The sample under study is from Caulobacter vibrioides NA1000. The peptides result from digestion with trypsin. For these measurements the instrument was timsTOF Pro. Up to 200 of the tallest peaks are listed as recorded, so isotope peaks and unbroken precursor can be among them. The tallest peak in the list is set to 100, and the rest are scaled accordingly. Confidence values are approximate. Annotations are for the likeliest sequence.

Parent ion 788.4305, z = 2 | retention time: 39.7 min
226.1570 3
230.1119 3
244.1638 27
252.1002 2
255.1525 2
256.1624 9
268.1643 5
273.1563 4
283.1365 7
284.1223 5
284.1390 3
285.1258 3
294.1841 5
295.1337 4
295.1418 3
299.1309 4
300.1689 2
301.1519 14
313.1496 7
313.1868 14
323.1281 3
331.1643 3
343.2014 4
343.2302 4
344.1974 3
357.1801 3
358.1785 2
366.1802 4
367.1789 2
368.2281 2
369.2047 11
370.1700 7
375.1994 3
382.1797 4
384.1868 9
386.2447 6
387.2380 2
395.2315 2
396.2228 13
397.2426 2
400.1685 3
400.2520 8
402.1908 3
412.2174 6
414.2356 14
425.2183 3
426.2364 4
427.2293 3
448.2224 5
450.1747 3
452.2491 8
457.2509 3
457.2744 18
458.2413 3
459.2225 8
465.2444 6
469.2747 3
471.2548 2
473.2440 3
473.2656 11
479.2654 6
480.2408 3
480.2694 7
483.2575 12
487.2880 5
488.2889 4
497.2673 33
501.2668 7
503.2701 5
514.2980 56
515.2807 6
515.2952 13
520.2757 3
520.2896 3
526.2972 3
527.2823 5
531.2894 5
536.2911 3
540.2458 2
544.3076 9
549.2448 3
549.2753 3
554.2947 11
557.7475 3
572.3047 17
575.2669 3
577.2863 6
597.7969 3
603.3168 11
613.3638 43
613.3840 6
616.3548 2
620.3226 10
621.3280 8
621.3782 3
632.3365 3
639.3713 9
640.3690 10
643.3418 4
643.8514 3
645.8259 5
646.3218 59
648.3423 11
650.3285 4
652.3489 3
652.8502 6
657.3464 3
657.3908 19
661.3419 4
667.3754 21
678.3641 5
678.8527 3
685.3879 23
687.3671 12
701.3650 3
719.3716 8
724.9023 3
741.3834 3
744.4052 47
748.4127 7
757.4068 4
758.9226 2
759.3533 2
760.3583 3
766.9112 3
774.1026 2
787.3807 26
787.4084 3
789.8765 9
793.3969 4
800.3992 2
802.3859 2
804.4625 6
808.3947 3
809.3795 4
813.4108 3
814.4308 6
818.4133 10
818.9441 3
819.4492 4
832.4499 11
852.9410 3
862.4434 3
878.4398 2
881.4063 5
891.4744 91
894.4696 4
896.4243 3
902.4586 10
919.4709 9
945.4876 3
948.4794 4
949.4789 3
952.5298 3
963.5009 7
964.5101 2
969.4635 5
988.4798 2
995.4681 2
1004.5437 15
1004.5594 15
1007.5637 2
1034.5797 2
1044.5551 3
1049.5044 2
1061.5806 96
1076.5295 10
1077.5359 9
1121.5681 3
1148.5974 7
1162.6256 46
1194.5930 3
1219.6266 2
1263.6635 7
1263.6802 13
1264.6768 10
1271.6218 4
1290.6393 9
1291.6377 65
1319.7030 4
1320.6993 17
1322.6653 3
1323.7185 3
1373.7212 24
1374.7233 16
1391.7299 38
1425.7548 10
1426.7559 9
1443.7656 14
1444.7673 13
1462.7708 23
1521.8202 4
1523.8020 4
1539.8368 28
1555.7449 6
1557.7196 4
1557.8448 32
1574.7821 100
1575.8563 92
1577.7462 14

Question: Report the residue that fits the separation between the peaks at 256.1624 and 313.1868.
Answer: The observed gap, 57.0244, agrees with the residue mass of glycine (G), 57.0215.

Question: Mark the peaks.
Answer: y2 +PK at 244.1638, y3 +V at 343.2302, y4 +G at 400.2520, y5 +G at 457.2744, y6 +G at 514.2980, y7 +V at 613.3638, y8 +M at 744.4052, y9 +F at 891.4744, y10 +L at 1004.5594, y11 +G at 1061.5806, y11(2+) at 531.2894, y12 +T at 1162.6256, y13 +T at 1263.6802, y13(2+) at 632.3365, y14 +G at 1320.6993, y15 +A at 1391.7299, y16 +A at 1462.7708, b3 +IAA at 256.1624, b4 +G at 313.1868, b5 +T at 414.2356, b6 +T at 515.2807, b7 +G at 572.3047, b8 +L at 685.3879, b9 +F at 832.4499, b10 +M at 963.5009, y14-NH3(2+) at 652.3489, y15-H2O at 1373.7212, y15-H2O(2+) at 687.3671, b5-H2O at 396.2228, b6-H2O at 497.2673, b7-H2O at 554.2947, b8-H2O at 667.3754, b10-H2O at 945.4876, b11-H2O at 1044.5551, a6 at 487.2880, a7 at 544.3076, a8 at 657.3908, a9 at 804.4625, precursor at 1575.8563, internal AGT at 230.1119, internal AAGT at 301.1519, b10 M+1 at 964.5101, y13 M+1 at 1264.6768, y15-H2O M+1 at 1374.7233

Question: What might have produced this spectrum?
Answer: IAAGTTGLFMVGGGVPK
Reliability: 99%

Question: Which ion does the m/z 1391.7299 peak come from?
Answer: m/z 1391.7299 is identified as y15, representing the last 15 residues (AGTTGLFMVGGGVPK), charge 1+.

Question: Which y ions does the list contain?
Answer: y2, y3, y4, y5, y6, y7, y8, y9, y10, y11, y12, y13, y14, y15 and y16.